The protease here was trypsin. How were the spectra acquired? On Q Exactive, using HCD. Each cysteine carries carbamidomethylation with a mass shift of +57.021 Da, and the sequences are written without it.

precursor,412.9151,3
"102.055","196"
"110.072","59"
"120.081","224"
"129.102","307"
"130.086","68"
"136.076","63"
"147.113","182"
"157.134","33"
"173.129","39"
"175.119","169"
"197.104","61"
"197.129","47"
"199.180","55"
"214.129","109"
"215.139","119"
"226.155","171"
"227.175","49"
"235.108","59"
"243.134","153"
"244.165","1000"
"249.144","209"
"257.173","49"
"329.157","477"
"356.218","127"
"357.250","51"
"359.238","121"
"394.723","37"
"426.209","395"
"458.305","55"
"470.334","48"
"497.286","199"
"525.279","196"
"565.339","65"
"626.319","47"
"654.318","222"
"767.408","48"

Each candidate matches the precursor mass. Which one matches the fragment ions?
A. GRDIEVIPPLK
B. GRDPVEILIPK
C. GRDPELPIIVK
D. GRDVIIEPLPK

B, GRDPVEILIPK.

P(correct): 99%
Explained peaks:
mz,ion
147.11,y1
244.17,y2
357.25,y3
470.33,y4
214.13,b2
329.16,b3
426.21,b4
525.28,b5
654.32,b6
767.41,b7
497.29,b9²⁺
129.10,y1-H2O
130.09,y1-NH3
226.16,y2-H2O
197.10,b2-NH3
197.13,internal-PV
199.18,internal-IL-CO
215.14,internal-EI-CO
227.18,internal-IL
243.13,internal-EI
356.22,internal-EIL
102.06,E immonium